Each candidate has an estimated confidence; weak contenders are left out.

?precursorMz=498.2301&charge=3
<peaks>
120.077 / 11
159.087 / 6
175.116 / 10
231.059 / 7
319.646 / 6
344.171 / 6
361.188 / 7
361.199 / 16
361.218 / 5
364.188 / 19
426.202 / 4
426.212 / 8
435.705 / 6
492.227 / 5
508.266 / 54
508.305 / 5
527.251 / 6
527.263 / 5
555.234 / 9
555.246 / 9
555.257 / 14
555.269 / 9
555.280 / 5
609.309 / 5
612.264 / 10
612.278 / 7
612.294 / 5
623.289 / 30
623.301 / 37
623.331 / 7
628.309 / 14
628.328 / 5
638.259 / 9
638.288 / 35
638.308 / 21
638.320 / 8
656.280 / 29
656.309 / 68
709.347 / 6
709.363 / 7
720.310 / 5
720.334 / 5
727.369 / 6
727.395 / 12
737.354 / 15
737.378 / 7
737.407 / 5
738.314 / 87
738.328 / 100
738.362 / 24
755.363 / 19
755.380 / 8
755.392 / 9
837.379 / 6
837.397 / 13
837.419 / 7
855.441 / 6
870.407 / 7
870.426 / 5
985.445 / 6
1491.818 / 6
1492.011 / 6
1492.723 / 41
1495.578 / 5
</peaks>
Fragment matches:
175.116,y1 +R
361.199,y2 +W
508.266,y3 +F
623.289,y4 +D
738.314,y5 +D
837.397,y6 +V
426.212,b4
555.257,b5 +E
656.309,b6 +T
755.363,b7 +V
870.407,b8 +D
435.705,b8²⁺
985.445,b9 +D
344.171,y2-NH3
720.310,y5-H2O
709.347,y11-H2O²⁺
638.288,b6-H2O
319.646,b6-H2O²⁺
737.354,b7-H2O
738.328,b7-NH3
527.263,a5
628.309,a6
727.369,a7
492.227,precursor-H2O³⁺
231.059,int. DD
Suggested sequence: GPRDETVDDFWR, confident, 99%
Mods: none
Chemical formula: C65H93N19O22
Precursor mass error: -3.9 ppm
Intensity explained: 58%
Protein: Receptor-type tyrosine-protein phosphatase C (PTPRC, P08575)
Organism: Homo sapiens
Order not fixed by the main ion series: G1-D4

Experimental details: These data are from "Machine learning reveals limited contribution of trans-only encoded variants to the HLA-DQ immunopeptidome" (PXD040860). Sample: Homo sapiens. HLA-DQ-bound peptides were purified with an HLA-DQ-specific antibody from 16 HLA-homozygous B lymphoblastoid cell lines covering 14 frequent HLA-DQ molecules. The data were used to train and evaluate a peptide presentation predictor and to test whether trans-only HLA-DQ alpha/beta variants contribute to the HLA-DQ immunopeptidome. Each cell line's eluate was fractionated by reversed-phase HPLC, and each fraction was run separately. No digest: the peptides were measured without adding a protease. Mass spectrometer: TripleTOF 5600.